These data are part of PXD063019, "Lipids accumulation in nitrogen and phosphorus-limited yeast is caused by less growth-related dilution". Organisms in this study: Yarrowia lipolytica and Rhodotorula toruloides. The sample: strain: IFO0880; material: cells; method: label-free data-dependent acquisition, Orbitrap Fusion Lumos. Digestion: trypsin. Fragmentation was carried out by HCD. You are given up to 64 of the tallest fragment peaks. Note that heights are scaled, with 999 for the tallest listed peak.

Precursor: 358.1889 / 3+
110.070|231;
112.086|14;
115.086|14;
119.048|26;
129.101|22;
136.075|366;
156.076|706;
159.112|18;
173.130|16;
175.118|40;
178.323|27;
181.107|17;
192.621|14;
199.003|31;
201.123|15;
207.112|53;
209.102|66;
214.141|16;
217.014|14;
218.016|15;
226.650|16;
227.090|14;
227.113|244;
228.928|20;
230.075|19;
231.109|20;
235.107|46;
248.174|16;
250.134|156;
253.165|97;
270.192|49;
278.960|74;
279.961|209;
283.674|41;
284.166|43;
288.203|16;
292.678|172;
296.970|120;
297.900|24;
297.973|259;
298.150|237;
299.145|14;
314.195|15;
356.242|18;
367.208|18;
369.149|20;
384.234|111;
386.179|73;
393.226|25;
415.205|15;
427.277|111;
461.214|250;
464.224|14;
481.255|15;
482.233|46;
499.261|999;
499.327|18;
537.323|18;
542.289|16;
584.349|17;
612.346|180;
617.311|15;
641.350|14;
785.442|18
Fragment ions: Imm-H = 110.07; Imm-R-NH3 = 112.09; Imm-Y = 136.08; y(1) = 156.08; b(3)^2 = 192.62; int. YA-CO = 207.11; y(2)-H2O = 209.10; y(2) = 227.11; int. ND = 230.08; y(4)^2 = 231.11; int. YA = 235.11; b(4)^2 = 250.13; b(2)-NH3 = 253.17; b(2) = 270.19; y(3) = 298.15; a(3) = 356.24; b(3)-NH3 = 367.21; b(3) = 384.23; int. RND = 386.18; y(4) = 461.21; b(4)-H2O = 481.26; b(4)-NH3 = 482.23; b(4) = 499.26; a(5) = 584.35; b(5) = 612.35
ID: LRNDLYAAH
Est. probability: 0.99
Calculated mass: 1071.5461 Da; Share of listed intensity explained: 72%; Bonds covered: 7 of 8; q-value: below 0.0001; Stretches of unproven order: L1-R2